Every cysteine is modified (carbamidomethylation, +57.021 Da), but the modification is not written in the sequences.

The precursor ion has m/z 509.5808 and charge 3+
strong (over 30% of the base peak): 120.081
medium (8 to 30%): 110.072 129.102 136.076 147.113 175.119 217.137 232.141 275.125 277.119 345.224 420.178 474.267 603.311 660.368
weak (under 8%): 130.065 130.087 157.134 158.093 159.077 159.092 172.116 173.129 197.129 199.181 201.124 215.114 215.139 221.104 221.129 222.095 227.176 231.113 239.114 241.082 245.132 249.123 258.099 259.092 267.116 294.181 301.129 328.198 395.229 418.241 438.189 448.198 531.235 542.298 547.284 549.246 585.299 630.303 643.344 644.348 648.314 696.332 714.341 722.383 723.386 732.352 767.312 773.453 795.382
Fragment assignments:
- 175.119: y1
- 232.141: y2
- 345.224: y3
- 474.267: y4
- 603.311: y5
- 732.352: y6
- 448.198: b3
- 549.246: b4
- 275.125: b4 2+
- 648.314: b5
- 795.382: b6
- 158.093: y1-NH3
- 215.114: y2-NH3
- 328.198: y3-NH3
- 585.299: y5-H2O
- 714.341: y6-H2O
- 531.235: b4-H2O
- 630.303: b5-H2O
- 173.129: int. TV-CO
- 201.124: int. TV
- 221.104: int. HT-H2O
- 239.114: int. HT
- 241.082: int. EE-H2O
- 249.123: int. FE-CO
- 259.092: int. EE
- 277.119: int. FE
- 301.129: int. YH
- 110.072: imm. H
- 120.081: imm. F
- 136.076: imm. Y
Match: FYHTVFEEEIGR
Assignment confidence: secure
Lower-ranked matches: nothing close
Molecular formula: C71H99N17O21
Intensity explained: 69%
Backbone bonds with an ion: 9 of 11
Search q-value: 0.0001
Stretches of unproven order: F1-H3
Apparently also in the isolation window: HHYVDDLTFTFK (3+), giving y1 147.113, y2 294.181, y3 395.229, b3 438.189, y4 542.298, y5 643.344, b6 767.312

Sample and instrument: enzyme=trypsin. Spectra from Q Exactive.